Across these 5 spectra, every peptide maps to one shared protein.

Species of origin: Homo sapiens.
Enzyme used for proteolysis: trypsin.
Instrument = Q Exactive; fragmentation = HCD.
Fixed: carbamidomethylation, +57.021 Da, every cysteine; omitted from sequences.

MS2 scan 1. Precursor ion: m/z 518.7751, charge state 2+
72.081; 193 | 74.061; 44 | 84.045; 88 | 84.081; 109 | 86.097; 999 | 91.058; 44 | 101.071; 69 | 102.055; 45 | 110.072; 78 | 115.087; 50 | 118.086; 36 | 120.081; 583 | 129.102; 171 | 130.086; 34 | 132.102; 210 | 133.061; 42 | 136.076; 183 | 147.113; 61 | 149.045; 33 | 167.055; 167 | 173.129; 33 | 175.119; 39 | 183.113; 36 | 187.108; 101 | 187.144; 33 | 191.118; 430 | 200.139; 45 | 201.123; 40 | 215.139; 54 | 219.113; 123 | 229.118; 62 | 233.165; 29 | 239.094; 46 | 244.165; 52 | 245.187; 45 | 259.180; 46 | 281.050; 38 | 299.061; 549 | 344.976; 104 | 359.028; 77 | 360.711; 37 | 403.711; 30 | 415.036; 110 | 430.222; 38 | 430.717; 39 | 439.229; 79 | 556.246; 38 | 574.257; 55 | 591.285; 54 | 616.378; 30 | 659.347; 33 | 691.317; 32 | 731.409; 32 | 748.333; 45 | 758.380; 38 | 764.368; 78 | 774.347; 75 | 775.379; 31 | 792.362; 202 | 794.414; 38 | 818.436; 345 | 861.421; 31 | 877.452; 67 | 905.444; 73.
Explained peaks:
  132.102 y1 +I
  245.187 y2 +L
  616.378 y5 +RNT
  731.409 y6 +D
  818.436 y7 +S
  219.113 b2 +AF
  691.317 b6
  792.362 b7 +T
  905.444 b8 +L
  774.347 b7-H2O
  191.118 a2
  764.368 a7
  877.452 a8
  187.144 internal TL-CO
  215.139 internal TL
  74.061 immonium T
  86.097 immonium L/I
  120.081 immonium F
Best candidate: AFSDRNTLI (99%)

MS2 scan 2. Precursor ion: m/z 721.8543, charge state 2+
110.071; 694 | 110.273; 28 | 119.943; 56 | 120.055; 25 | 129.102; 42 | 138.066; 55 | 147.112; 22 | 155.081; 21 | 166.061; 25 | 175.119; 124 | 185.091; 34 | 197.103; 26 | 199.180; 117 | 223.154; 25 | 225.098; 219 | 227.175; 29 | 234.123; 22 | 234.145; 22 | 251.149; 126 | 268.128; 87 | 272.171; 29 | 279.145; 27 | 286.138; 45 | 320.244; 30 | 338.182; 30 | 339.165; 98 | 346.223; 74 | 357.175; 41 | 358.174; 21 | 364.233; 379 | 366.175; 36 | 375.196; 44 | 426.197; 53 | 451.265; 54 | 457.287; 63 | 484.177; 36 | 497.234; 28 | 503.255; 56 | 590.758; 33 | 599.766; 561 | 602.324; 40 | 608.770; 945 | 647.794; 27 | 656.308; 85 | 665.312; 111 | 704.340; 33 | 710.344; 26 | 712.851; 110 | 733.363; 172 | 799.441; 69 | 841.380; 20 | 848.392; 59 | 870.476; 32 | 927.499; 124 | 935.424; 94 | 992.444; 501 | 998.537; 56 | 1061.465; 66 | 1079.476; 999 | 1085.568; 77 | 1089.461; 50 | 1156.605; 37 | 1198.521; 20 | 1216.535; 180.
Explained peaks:
  175.119 y1 +R
  375.196 y3 +AE
  503.255 y4 +Q
  602.324 y5 +V
  733.363 y6 +M
  848.392 y7 +D
  935.424 y8 +S
  992.444 y9 +G
  1079.476 y10 +S
  1216.535 y11 +H
  608.770 y11++
  665.312 y12++ +L
  227.175 b2 +IL
  364.233 b3 +H
  451.265 b4 +S
  710.344 b7 +GSD
  841.380 b8 +M
  358.174 y3-NH3
  1061.465 y10-H2O
  1198.521 y11-H2O
  599.766 y11-H2O++
  656.308 y12-H2O++
  346.223 b3-H2O
  199.180 a2
  712.851 prec-H2O++
  197.103 internal HS-CO
  223.154 internal LH-CO
  225.098 internal HS
  251.149 internal LH
  338.182 internal LHS
  110.071 immonium H
Best candidate: ILHSGSDMVQAER (99%)

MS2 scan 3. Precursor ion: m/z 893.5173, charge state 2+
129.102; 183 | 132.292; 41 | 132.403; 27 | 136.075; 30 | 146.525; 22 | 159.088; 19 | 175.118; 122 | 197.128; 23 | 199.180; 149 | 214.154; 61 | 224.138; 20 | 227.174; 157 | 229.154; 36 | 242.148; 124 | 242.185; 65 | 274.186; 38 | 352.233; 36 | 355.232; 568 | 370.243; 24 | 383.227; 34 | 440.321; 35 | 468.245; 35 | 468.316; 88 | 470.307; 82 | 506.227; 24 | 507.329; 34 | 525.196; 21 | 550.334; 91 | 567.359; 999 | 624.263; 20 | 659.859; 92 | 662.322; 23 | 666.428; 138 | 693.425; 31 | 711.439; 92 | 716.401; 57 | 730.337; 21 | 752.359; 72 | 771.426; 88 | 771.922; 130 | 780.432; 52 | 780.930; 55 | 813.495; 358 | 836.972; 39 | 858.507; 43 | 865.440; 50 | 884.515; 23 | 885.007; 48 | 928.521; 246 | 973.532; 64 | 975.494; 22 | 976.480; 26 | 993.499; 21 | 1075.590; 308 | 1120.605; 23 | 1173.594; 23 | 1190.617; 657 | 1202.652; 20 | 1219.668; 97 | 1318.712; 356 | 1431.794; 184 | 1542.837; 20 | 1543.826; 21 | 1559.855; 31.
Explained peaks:
  175.118 y1 +R
  274.186 y2 +V
  470.307 y4 +PV
  567.359 y5 +P
  666.428 y6 +V
  813.495 y7 +F
  928.521 y8 +D
  1075.590 y9 +F
  1190.617 y10 +D
  1318.712 y11 +K
  659.859 y11++
  1431.794 y12 +L
  716.401 y12++
  1559.855 y13 +Q
  780.432 y13++
  836.972 y14++ +L
  227.174 b2 +LL
  355.232 b3 +Q
  468.316 b4 +L
  711.439 b6 +KD
  858.507 b7 +F
  973.532 b8 +D
  1120.605 b9 +F
  1219.668 b10 +V
  550.334 y5-NH3
  1173.594 y10-NH3
  1542.837 y13-NH3
  771.426 y13-H2O++
  771.922 y13-NH3++
  693.425 b6-H2O
  1202.652 b10-NH3
  199.180 a2
  440.321 a4
  884.515 prec-H2O++
  885.007 prec-NH3++
  197.128 internal VP
  214.154 internal LQ-CO
  242.148 internal LQ
  242.185 internal LK
  370.243 internal QLK
  525.196 internal DFDF
  780.930 y13++ 13C
Best candidate: LLQLKDFDFVPPVVR (99%)

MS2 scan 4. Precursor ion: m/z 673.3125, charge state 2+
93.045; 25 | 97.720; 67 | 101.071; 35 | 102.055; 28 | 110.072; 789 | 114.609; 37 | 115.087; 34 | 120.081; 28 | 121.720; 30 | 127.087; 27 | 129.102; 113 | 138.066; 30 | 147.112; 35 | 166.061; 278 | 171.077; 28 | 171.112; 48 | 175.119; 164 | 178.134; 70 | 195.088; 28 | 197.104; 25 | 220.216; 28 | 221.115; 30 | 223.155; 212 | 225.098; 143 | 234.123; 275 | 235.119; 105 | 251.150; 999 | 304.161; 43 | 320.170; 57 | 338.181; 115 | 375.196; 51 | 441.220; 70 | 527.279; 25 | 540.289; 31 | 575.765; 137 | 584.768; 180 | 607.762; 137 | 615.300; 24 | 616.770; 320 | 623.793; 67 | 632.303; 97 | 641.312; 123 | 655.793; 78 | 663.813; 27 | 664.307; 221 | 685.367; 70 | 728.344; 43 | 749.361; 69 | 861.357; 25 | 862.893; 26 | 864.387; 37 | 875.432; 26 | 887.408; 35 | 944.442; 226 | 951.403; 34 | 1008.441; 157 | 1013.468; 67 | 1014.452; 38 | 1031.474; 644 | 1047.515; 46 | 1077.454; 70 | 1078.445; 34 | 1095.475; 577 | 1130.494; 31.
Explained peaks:
  175.119 y1 +R
  304.161 y2 +E
  375.196 y3 +A
  749.361 y6 +M[Oxidation]VQ
  864.387 y7 +D
  1008.441 y9 +GS
  1095.475 y10 +S
  616.770 y11++ +H
  251.150 b2 +LH
  338.181 b3 +S
  685.367 y6-CH4SO
  944.442 y9-CH4SO
  1031.474 y10-CH4SO
  1077.454 y10-H2O
  1078.445 y10-NH3
  584.768 y11-CH4SO++
  607.762 y11-H2O++
  320.170 b3-H2O
  223.155 a2
  641.312 prec-CH4SO++
  664.307 prec-H2O++
  197.104 internal HS-CO
  225.098 internal HS
  101.071 immonium Q
  102.055 immonium E
  110.072 immonium H
Best candidate: LHSGSDM[Oxidation]VQAER (99%)

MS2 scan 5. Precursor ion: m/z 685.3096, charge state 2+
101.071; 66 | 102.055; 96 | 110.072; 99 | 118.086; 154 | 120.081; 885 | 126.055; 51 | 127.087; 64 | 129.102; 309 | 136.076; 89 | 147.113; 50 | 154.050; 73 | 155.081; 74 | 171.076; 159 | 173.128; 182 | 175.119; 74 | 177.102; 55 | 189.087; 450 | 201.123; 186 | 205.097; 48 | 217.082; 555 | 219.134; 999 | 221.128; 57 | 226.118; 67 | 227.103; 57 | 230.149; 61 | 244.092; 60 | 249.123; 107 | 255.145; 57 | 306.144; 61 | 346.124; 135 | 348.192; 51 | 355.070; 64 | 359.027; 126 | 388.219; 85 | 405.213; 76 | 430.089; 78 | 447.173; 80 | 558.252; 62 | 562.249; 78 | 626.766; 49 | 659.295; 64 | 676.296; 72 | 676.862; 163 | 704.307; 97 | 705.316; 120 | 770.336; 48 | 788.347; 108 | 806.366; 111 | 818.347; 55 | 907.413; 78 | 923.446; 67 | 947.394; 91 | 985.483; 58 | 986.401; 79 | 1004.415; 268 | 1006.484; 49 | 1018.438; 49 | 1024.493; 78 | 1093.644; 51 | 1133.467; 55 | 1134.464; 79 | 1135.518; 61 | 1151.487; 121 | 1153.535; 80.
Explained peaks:
  118.086 y1 +V
  219.134 y2 +T
  923.446 y8
  1024.493 y9 +T
  1153.535 y10 +E
  217.082 b2 +SE
  346.124 b3 +E
  447.173 b4 +T
  704.307 b6 +KE
  818.347 b7 +N
  947.394 b8 +E
  1004.415 b9 +G
  1151.487 b10 +F
  626.766 b11++ +T
  201.123 y2-H2O
  348.192 y3-H2O
  405.213 y4-H2O
  1006.484 y9-H2O
  1135.518 y10-H2O
  986.401 b9-H2O
  1133.467 b10-H2O
  1134.464 b10-NH3
  189.087 a2
  177.102 internal GF-CO
  205.097 internal GF
  221.128 internal FT-CO
  230.149 internal TK
  244.092 internal EN
  249.123 internal FT
  306.144 internal GFT
  102.055 immonium E
  120.081 immonium F
Best candidate: SEETKENEGFTV (99%)

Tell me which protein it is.
Complement C3 (C3, P01024).